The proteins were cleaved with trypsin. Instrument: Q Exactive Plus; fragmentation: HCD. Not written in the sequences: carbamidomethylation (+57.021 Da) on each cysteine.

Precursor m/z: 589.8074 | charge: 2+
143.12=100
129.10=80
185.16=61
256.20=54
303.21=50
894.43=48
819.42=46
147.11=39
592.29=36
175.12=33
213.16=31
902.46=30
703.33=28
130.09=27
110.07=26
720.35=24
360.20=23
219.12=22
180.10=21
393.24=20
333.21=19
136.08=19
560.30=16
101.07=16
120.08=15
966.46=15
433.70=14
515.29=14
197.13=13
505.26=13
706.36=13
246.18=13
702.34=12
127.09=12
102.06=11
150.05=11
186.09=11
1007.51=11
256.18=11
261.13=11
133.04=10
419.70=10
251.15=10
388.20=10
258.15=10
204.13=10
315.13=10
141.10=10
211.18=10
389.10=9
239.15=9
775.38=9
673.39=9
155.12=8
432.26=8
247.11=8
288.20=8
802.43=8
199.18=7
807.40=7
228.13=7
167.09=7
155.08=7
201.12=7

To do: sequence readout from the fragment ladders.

Precursor (2+) at m/z 589.8074: neutral mass 1177.600 Da.

The y-ion series, read from the C-terminus, with a start of 19.018 (water plus a proton):
y1 147.11: +128.09 = K
y2 246.18: +99.07 = V
y3 333.21: +87.03 = S
y5 505.26: +172.05 = a gap, perhaps D + G
y6 592.29: +87.03 = S
y7 720.35: +128.06 = Q
y8 819.42: +99.07 = V
y9 966.46: +147.04 = M(+15.99)
MH+ exceeds the last y ion by 212.15, corresponding to a gap, perhaps L/I + V

b ladder, starting at 1.007 for a proton, read from the N-terminus:
b2 213.16: +212.15 = a gap, perhaps L/I + V
b3 360.20: +147.04 = M(+15.99)

What the steps support is <212.15>M[+15.9949]VQS<172.05>SVK; they leave the rest open.

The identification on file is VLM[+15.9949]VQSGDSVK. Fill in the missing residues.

The gap of 212.15 is VL, calculated 212.152.
The gap of 172.05 is GD, calculated 172.048.
The peptide's calculated mass is 1177.601 Da.

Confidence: 0.99
Matched peaks:
  147.11 y1
  246.18 y2
  333.21 y3
  505.26 y5
  592.29 y6
  720.35 y7
  819.42 y8
  966.46 y9
  213.16 b2
  360.20 b3
  129.10 y1-H2O
  130.09 y1-NH3
  702.34 y7-H2O
  703.33 y7-NH3
  902.46 y9-CH4SO
  185.16 a2
  101.07 imm Q